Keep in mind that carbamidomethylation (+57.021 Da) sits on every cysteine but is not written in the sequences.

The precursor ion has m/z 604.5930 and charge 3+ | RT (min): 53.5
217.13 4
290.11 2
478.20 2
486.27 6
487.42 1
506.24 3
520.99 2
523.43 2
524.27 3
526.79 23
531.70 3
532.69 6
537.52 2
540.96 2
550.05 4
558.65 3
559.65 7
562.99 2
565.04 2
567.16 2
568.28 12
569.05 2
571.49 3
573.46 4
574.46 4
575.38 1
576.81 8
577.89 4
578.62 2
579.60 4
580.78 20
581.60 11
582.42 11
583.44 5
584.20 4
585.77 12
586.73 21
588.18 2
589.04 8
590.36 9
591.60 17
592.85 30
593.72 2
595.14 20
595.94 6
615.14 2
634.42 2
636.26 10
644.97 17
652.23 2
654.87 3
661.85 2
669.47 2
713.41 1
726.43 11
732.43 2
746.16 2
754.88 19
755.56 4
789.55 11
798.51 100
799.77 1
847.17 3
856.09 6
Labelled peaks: 486.27 y(4); 580.78 y(10)++; 644.97 y(11)++ +Q; 726.43 y(12)++ +Y; 754.88 y(13)++ +G; 798.51 y(14)++ +S; 856.09 y(15)++ +D; 217.13 b(2) +TD; 524.27 b(5) +SGY; 582.42 y(5)-NH3; 789.55 y(14)-H2O++; 506.24 b(5)-H2O; 487.42 y(4) 13C; 583.44 y(5)-NH3 13C
Assignment: TDSGYQSNMDNISSHR
Confidence: 99%
Modified residues: none
Formula: C71H110N24O30S
Calculated mass: 1810.7540 Da
Matched intensity: 43%
Backbone bonds with an ion: 7 of 15
From protein: CTD kinase subunit alpha (CTK1, Q03957)
Location: 43-58

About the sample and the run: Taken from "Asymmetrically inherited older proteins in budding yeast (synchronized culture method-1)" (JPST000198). Source species: Saccharomyces cerevisiae. Sample details: material: mother cells; treatment: alpha-factor synchronization; time: one cell cycle after G1 release; fraction: fraction 8. Enzymatic digestion was performed using trypsin. The experiment used LTQ Orbitrap as its mass spectrometer. Fragment masses are of low resolution, good to about 0.5 m/z.